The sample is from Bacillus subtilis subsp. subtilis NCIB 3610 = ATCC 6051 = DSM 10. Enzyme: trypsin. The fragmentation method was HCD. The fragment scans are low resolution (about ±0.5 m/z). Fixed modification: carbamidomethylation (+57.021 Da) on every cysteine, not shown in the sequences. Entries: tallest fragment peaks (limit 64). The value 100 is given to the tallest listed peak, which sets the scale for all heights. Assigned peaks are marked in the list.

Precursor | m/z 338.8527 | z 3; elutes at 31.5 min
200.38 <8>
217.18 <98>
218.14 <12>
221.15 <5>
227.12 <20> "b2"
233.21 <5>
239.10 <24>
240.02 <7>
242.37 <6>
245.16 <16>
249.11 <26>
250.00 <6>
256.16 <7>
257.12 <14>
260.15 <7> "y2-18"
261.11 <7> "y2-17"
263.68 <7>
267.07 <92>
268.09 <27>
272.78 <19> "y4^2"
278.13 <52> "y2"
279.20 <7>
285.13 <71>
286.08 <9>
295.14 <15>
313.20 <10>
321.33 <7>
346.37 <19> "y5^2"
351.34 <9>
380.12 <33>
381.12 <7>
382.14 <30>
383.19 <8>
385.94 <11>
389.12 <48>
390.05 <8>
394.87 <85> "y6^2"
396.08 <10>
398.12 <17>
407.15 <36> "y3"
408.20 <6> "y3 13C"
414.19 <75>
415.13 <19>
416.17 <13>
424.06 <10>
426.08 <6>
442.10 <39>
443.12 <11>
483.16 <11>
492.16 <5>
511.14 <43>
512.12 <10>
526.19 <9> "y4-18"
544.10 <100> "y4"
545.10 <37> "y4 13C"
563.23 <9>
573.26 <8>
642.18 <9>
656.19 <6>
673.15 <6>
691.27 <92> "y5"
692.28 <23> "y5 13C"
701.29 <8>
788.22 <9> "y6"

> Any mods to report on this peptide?
None.

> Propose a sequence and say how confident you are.
#1 LIPFHEMK	near certain, 98%

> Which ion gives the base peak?
That's y4 at m/z 544.10, in other words the last 4 residues (HEMK), charge 1+.

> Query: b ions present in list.
b2.

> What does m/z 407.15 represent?
Peak at m/z 407.15, assigned y3: the last 3 residues (EMK), charge 1+.

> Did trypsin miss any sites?
No missed sites.